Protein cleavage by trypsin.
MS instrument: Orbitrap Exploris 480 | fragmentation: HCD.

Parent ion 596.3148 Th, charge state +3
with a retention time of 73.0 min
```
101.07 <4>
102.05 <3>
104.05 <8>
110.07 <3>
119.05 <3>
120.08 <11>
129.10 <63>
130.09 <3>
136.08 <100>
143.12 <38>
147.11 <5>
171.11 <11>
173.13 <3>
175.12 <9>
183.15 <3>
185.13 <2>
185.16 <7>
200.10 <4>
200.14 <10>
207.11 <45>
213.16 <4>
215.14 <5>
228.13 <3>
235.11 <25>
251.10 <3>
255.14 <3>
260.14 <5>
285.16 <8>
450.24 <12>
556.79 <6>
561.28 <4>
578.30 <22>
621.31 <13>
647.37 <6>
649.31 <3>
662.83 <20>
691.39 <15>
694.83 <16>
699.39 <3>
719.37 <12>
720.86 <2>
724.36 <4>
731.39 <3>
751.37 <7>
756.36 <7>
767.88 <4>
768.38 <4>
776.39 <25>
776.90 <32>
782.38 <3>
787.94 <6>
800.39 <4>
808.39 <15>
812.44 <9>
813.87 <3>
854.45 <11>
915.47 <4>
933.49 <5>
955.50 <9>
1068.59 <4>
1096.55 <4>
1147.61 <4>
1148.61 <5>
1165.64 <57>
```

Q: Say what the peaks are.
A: 175.12 = y1 +R, 450.24 = y3 +FQ, 578.30 = y4 +Q, 691.39 = y5 +L, 854.45 = y6 +Y, 955.50 = y7 +T, 1068.59 = y8 +L, 1165.64 = y9 +P, 647.37 = y10(2+) +K, 812.44 = y14(2+), 235.11 = b2 +YA, 933.49 = b9, 1096.55 = b10 +Y, 561.28 = y4-NH3, 1148.61 = y9-NH3, 915.47 = b9-H2O, 207.11 = a2, 200.10 = int. AAG, 215.14 = int. LT, 260.14 = int. MK, 101.07 = imm(Q), 104.05 = imm(M), 120.08 = imm(F), 136.08 = imm(Y)

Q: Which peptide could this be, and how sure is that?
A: YAAGMKPLTYLQFQR
Confidence: high